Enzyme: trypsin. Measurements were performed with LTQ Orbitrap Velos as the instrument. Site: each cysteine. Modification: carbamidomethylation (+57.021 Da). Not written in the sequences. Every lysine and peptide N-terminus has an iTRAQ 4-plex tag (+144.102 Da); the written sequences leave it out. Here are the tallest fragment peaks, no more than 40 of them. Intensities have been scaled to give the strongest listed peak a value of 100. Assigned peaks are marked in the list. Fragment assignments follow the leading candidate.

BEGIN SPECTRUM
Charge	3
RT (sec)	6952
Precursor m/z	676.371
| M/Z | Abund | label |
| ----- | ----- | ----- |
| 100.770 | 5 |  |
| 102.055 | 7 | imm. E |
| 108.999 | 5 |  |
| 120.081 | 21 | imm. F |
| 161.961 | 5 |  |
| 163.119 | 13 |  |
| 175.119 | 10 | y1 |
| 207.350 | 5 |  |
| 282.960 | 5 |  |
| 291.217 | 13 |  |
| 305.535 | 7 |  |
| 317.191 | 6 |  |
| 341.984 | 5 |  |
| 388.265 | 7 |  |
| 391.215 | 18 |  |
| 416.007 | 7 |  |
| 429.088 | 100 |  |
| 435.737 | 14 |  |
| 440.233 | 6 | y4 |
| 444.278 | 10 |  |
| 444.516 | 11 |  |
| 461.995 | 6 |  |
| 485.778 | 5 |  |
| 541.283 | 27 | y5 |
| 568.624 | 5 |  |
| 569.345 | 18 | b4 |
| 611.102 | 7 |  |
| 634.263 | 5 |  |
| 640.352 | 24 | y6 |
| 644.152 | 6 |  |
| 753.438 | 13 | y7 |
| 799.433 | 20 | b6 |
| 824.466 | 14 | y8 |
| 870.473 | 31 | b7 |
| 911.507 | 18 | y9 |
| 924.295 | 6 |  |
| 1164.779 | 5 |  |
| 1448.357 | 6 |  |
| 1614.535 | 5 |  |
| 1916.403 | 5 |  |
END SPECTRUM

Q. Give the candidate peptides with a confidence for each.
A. DLPVTEAVFSALVTGHAR
Match confidence: 0.99

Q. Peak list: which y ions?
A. y1, y4, y5, y6, y7, y8 and y9.

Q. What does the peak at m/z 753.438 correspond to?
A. The m/z 753.438 peak is y7, meaning the last 7 residues (LVTGHAR), charge 1+.